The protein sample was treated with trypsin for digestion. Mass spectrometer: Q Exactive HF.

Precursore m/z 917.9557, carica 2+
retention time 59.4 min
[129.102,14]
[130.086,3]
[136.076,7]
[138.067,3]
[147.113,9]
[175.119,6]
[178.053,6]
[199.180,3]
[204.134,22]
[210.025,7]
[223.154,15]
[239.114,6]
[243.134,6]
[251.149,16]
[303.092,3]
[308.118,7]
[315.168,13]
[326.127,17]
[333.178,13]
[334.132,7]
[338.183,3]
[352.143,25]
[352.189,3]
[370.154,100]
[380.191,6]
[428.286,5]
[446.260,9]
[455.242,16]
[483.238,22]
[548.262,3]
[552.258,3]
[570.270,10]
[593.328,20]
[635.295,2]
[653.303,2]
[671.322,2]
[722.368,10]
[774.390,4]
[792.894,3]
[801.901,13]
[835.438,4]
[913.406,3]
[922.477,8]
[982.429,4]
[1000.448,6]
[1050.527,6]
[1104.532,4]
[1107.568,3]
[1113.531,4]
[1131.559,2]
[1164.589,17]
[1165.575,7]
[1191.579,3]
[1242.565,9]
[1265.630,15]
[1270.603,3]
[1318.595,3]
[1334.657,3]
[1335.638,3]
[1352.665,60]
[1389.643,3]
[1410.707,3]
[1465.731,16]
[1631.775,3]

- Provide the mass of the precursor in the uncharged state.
  Neutral mass = 2 × (m/z − 1.00728) = 1833.897 Da.

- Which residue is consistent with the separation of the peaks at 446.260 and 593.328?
  A difference of 147.068 is observed; it matches phenylalanine (F), residue mass 147.068.

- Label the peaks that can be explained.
  147.113 = y1, 204.134 = y2, 333.178 = y3, 446.260 = y4, 593.328 = y5, 722.368 = y6, 922.477 = y8, 1107.568 = y11, 1164.589 = y12, 1265.630 = y13, 1352.665 = y14, 1465.731 = y15, 801.901 = y16++, 370.154 = b3, 483.238 = b4, 570.270 = b5, 671.322 = b6, 913.406 = b10, 1000.448 = b11, 1113.531 = b12, 1242.565 = b13, 1389.643 = b14, 1631.775 = b16, 129.102 = y1-H2O, 130.086 = y1-NH3, 315.168 = y3-H2O, 1334.657 = y14-H2O, 1335.638 = y14-NH3, 792.894 = y16-H2O++, 352.143 = b3-H2O, 552.258 = b5-H2O, 653.303 = b6-H2O, 982.429 = b11-H2O, 548.262 = b12-H2O++, 455.242 = a4, 223.154 = internal HI-CO, 239.114 = internal TH, 243.134 = internal LE, 251.149 = internal HI, 338.183 = internal HIS

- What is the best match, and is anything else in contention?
  MTHISTGGGASLEFLEGK
Match confidence: confident, 99%

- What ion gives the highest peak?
  m/z 370.154 = b3; the first 3 residues (MTH), charge 1+.

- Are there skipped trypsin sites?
  No missed sites.

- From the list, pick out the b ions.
  b3, b4, b5, b6, b10, b11, b12, b13, b14 and b16.